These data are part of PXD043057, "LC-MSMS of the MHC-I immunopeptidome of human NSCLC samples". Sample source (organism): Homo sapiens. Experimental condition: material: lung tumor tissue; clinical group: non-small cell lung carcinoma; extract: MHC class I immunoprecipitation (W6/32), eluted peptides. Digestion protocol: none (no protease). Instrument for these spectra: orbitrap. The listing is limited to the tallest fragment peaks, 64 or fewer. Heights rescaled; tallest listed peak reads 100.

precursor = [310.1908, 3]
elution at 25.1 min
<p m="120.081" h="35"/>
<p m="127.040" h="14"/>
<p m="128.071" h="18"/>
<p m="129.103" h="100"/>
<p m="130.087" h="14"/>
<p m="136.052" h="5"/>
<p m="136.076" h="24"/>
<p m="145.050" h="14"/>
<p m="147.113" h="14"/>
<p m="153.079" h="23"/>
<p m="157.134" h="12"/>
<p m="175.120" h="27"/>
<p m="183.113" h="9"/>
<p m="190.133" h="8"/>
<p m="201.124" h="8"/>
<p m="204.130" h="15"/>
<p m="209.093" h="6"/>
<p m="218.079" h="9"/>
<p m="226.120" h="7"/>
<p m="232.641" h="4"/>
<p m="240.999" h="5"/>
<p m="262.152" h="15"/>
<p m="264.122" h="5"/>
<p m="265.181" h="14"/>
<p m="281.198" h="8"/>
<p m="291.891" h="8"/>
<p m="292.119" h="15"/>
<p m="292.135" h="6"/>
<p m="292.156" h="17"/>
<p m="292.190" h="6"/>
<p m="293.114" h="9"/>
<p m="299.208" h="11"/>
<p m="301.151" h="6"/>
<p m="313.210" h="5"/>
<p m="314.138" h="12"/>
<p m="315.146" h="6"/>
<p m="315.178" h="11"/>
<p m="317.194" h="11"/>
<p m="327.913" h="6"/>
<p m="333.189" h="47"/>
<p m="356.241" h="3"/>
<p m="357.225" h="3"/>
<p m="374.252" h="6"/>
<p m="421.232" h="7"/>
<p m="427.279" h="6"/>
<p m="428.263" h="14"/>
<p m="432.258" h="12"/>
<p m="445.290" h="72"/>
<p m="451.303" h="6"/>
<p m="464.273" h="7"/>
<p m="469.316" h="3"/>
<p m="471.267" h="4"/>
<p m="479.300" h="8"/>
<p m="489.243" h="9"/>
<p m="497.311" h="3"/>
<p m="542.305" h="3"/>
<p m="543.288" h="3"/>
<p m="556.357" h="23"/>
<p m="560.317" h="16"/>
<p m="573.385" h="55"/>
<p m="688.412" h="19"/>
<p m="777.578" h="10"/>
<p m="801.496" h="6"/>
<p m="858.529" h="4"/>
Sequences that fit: {"KLGPTVASR": 0.99}
Modifications: none | Molecular formula: C40H73N13O12 | Theoretical neutral mass: 927.5502 Da | Precursor error: +0.4 ppm | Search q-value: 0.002 | Taxon: Homo sapiens | Precursor neutral mass: 927.551 Da | Order taken from the database: K1-G3, P4-T5
Peak identities:
- 175.120: y1
- 262.152: y2
- 281.198: b3-H2O
- 299.208: b3
- 315.178: y3-H2O
- 333.189: y3
- 432.258: y4
- 469.316: a5
- 479.300: b5-H2O
- 497.311: b5